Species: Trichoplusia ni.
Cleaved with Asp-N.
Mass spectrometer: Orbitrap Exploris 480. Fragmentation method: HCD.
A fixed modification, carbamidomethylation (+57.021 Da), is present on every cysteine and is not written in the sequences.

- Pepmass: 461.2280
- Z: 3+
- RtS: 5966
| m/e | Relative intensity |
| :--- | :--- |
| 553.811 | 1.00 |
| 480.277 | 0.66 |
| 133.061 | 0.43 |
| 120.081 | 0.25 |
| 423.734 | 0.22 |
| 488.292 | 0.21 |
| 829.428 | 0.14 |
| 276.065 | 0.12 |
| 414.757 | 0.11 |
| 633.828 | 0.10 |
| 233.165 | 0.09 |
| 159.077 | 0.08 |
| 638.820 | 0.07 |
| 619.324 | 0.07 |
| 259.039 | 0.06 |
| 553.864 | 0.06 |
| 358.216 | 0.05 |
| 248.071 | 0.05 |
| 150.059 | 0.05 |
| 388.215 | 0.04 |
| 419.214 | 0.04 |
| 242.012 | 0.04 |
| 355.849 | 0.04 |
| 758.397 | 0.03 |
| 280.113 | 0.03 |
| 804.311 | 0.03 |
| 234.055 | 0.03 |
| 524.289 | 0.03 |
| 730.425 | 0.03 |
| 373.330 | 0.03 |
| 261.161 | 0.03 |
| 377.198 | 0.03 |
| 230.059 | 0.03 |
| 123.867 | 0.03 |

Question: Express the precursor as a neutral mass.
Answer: 1380.662 Da, i.e. (m/z − 1.00728) × 3.

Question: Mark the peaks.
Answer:
y9^2	553.811
y8^2	480.277
imm F	120.081
y7^2	423.734
y7-NH3	829.428
b2	276.065
y10^2	633.828
internal FL-CO	233.165
y5	619.324
a2	248.071
y1	150.059
y6^2	388.215
y6-NH3	758.397
internal FL	261.161
y3	377.198

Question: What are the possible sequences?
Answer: DCFLARLERAM [confident, 99%]